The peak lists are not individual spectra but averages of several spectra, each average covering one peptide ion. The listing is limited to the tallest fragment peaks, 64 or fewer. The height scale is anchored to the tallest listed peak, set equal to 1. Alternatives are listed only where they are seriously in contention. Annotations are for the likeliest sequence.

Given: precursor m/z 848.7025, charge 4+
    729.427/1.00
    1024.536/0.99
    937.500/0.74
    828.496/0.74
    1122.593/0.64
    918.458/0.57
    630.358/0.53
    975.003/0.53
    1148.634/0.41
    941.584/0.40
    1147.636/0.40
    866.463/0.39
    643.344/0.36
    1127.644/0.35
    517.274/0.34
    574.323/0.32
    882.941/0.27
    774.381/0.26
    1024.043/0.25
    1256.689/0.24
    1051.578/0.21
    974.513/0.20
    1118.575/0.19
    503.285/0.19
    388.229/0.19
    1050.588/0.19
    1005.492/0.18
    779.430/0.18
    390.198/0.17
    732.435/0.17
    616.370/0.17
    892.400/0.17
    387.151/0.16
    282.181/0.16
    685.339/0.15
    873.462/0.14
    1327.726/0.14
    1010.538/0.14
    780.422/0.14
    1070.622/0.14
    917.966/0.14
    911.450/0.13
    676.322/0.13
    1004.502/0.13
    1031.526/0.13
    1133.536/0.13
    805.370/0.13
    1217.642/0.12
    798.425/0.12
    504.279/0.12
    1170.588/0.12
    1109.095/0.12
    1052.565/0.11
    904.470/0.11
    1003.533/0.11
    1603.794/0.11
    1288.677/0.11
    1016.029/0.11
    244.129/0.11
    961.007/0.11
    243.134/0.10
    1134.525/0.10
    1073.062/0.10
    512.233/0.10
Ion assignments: 504.279 (y4), 780.422 (y6), 1051.578 (y9), 1148.634 (y10), 685.339 (b6), 798.425 (b7), 1170.588 (b10), 882.941 (b15(2+)), 918.458 (b16(2+)), 975.003 (b17(2+)), 1024.536 (b18(2+)), 1073.062 (b19(2+)), 1122.593 (b20(2+)), 244.129 (y4-NH3(2+)), 517.274 (y9-H2O(2+)), 1327.726 (y12-NH3), 1052.565 (y19-NH3(2+)), 1288.677 (y23-H2O(2+)), 1016.029 (b18-NH3(2+)), 282.181 (int(PIA))
Best match: LIEEEALKEN(+0.98)TQEVHAIVPVPIASYLLN(+0.98)EK (90%)
Elemental formula: C153H247N35O51; Bonds covered: 12 of 29; From protein: Ribonuclease E (rne, P21513); Position in protein: 426-455; Protein's organism: Escherichia coli; Residues the ladder does not order: L1-A6, K8-N10, T11-H15, I22-S24, Y25-L26, L27-K30

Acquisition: Sample organism: Escherichia coli. The experiment used HCD for fragmentation.